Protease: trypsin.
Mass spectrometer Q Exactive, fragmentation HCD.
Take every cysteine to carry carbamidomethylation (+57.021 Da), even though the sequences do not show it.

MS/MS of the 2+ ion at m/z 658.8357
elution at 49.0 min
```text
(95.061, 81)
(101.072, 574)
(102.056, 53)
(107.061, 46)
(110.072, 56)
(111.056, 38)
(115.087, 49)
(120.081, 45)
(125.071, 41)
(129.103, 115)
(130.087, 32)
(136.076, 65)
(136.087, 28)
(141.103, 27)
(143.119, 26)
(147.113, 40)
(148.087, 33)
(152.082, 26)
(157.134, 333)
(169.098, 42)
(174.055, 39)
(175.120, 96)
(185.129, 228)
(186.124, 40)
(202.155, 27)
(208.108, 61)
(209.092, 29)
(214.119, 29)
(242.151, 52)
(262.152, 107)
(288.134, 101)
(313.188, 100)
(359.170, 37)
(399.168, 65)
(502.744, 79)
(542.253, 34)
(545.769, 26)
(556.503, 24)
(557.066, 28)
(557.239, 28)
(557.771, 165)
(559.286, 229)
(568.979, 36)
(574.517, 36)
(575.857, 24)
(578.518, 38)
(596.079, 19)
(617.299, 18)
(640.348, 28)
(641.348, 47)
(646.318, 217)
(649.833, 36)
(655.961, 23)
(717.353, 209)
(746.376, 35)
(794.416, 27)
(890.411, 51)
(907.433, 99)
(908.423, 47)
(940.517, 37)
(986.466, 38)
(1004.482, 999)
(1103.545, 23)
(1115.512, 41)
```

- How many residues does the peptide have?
  12 residues.

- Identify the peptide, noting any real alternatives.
  ALQPW(+3.99)ASPAESR (good)

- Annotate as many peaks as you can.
  y9 at 1004.482; imm. Q at 101.072; a2 at 157.134; y5 at 559.286; b2 at 185.129; y6 at 646.318; y7 at 717.353; y10-H2O^2 at 557.771; y2 at 262.152; int. PW(+3.99) at 288.134; b3 at 313.188; y8 at 907.433; y1 at 175.120; y9^2 at 502.744; imm. E at 102.056; int. LQ at 242.151; y8-NH3 at 890.411; int. PA at 169.098; y10-NH3 at 1115.512; y9-H2O at 986.466; int. PW(+3.99)A at 359.170; precursor-H2O^2 at 649.833; y5-NH3 at 542.253; int. PA-CO at 141.103

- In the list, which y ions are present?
  y1, y2, y5, y6, y7, y8 and y9.

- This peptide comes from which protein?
  Myosin phosphatase Rho-interacting protein (Mprip, Q5SWZ5, Mus musculus), residues 1358 to 1369.

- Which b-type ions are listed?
  b2 and b3.

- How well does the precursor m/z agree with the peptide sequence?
  The calculated m/z is 658.8333, so the error is +3.6 ppm.